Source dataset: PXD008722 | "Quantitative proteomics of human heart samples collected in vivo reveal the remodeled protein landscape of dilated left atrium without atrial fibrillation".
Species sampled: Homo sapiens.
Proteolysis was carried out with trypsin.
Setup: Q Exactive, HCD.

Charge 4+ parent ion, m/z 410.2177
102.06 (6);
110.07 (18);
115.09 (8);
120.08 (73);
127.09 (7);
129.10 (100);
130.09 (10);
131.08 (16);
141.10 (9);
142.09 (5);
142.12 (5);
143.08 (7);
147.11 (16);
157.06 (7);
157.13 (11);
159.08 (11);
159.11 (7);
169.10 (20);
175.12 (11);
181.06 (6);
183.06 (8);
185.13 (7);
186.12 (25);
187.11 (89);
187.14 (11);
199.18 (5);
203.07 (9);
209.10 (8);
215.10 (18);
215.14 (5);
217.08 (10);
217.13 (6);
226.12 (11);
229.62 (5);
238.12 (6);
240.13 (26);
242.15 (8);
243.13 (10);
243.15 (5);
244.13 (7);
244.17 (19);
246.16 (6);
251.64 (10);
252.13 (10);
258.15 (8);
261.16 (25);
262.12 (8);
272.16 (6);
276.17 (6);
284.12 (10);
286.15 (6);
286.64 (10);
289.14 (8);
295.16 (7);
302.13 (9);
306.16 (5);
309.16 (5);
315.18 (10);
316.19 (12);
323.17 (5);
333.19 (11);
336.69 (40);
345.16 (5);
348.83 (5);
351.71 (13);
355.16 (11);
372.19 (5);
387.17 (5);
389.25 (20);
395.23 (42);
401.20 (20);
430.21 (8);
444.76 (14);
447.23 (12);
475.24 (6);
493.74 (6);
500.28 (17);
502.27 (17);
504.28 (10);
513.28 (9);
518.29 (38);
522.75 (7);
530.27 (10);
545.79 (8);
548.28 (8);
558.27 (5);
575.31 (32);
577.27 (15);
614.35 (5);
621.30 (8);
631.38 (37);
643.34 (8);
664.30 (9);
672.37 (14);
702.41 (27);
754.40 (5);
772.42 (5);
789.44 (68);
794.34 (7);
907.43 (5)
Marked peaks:
immonium E	102.06
immonium F	120.08
y_1-18	129.10
y_1-17	130.09
y_2^2	131.08
y_1	147.11
int. AI-28	157.13
int. SA	159.08
int. VS-28	159.11
b_2-17	169.10
int. AI	185.13
b_2	186.12
int. VS	187.11
int. SD	203.07
int. DV	215.10
int. EK-18	240.13
y_2-18	243.15
y_2-17	244.13
int. EK	258.15
y_2	261.16
int. FN	262.12
int. SAI	272.16
int. SDV-18	284.12
int. SDV	302.13
b_6-18^2	309.16
b_3-18	315.18
y_5^2	316.19
b_3	333.19
y_6^2	351.71
int. EKN	372.19
y_3	389.25
y_7^2	395.23
int. SAIE	401.20
b_4-17	430.21
y_8^2	444.76
b_4	447.23
y_4-18	500.28
y_9^2	502.27
y_4	518.29
b_5-18	530.27
y_10^2	545.79
b_5	548.28
y_5-17	614.35
y_5	631.38
y_6	702.41
y_7-17	772.42
y_7	789.44
Proposed sequence: GKFNTSDVSAIEKNK
Confidence: 99%
Elemental formula: C70H116N20O25
Theoretical neutral mass: 1636.8420 Da
Error: -0.2 ppm
Explained intensity: 66%
Cleavages seen: 13 of 14
Protein: Hexokinase-1 (HK1, P19367)
Position in protein: 332-346
Organism: Homo sapiens
Neutral mass: 1636.842 Da
Residues whose order the peaks leave open: G1-K2